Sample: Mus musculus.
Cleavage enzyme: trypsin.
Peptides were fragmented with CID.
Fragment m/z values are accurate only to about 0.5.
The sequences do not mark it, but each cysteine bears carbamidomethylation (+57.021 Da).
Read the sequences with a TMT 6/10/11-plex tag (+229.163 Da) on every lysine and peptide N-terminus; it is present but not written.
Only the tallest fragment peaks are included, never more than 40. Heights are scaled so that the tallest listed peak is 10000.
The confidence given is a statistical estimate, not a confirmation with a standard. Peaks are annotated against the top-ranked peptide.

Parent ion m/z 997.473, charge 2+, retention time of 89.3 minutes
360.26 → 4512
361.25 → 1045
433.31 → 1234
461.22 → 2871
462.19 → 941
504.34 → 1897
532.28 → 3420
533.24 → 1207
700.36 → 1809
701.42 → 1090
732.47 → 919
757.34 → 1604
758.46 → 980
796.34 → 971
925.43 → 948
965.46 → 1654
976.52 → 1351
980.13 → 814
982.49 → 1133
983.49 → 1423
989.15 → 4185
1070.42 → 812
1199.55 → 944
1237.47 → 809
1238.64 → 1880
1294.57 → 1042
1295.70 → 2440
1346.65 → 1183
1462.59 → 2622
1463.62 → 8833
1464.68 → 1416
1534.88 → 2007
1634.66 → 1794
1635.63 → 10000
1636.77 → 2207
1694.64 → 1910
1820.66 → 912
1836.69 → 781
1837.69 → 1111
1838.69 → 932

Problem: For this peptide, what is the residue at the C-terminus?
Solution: The residue is arginine (R).

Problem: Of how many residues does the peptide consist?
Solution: Peptide length = 17 residues.

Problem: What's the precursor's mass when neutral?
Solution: 1992.931 Da. Working: subtract the proton mass 1.00728 from the m/z, then multiply by 2.

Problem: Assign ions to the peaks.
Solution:
m/z 360.26: y3
m/z 361.25: y3 M+1
m/z 433.31: a2
m/z 461.22: b2
m/z 462.19: b2 M+1
m/z 504.34: a3
m/z 532.28: b3
m/z 533.24: b3 M+1
m/z 700.36: b5
m/z 757.34: b6
m/z 758.46: b6 M+1
m/z 796.34: y7
m/z 925.43: b8
m/z 965.46: y8-NH3
m/z 982.49: y8
m/z 1237.47: y11
m/z 1294.57: y12
m/z 1462.59: y14
m/z 1634.66: b14

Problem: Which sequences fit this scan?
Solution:
1. ACAPAGPASWFSSDGQR | confident, 99%

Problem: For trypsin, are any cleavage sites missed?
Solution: Zero missed sites.

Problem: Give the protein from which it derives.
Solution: RUN domain-containing protein 3A (Rundc3a, O08576), residues 75 to 91.